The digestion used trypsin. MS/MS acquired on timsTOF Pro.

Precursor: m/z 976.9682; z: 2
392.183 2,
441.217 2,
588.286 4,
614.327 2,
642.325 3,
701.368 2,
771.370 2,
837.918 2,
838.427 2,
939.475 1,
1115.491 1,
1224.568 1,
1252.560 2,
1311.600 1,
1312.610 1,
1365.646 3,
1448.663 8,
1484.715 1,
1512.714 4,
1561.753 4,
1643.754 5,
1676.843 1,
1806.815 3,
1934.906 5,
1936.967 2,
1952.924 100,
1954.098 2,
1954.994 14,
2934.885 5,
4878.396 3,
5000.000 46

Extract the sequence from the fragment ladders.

Taking the precursor at m/z 976.9682 with its charge of 2+, we get a neutral mass of 1951.922 Da.

y series, C-terminal end first, starting from the mass of water plus a proton (19.018):
y(n) 441.217: +422.199 = an unassigned stretch
y(n) 588.286: +147.069 = F
y(n) 701.368: +113.082 = L/I
y(n) 838.427: +137.059 = H
y(n) 939.475: +101.048 = T
y(n) 1311.600: +372.125 = an unassigned stretch
y(n) 1448.663: +137.063 = H
y(n) 1561.753: +113.090 = L/I
Step from the last y ion to MH+: 391.18 = an unassigned stretch

Reading the b ions from the N-terminus, with a proton (1.007) as the start:
b(n) 392.183: +391.176 = an unassigned stretch
b(n) 642.325: +250.142 = a gap that may be H + L/I (this step gives no order)
b(n) 771.370: +129.045 = E
b(n) 1115.491: +344.121 = an unassigned stretch
b(n) 1252.560: +137.069 = H
b(n) 1365.646: +113.086 = L/I
b(n) 1512.714: +147.068 = F
b(n) 1643.754: +131.040 = M
b(n) 1806.815: +163.061 = Y
From the last b ion up to MH+ less water: 128.10 = K

The complement of y 939.475 lies 243.09 from b 771.370: a gap that may be D + Q, or E + N, or G + W (this step gives no order)

These singly charged ions give only part of the sequence: <gap 391.176>LHE<gap 243.09>THLFMYK. Read L as L or I.

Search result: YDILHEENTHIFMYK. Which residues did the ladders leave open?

YDI weighs 391.174, for the gap of 391.176.
EN weighs 243.086, for the gap of 243.09.
Whole peptide: calculated 1951.914 Da, measured 1951.922.

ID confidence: 99%
Ions assigned:
392.18: b3
441.22: y3
588.29: y4
614.33: a5
642.33: b5
701.37: y5
771.37: b6
837.92: y13++
838.43: y6
939.48: y7
1115.49: b9
1224.57: a10
1252.56: b10
1311.60: y10
1312.61: y10 isotope
1365.65: b11
1448.66: y11
1484.72: a12
1512.71: b12
1561.75: y12
1643.75: b13
1806.82: b14
1952.92: precursor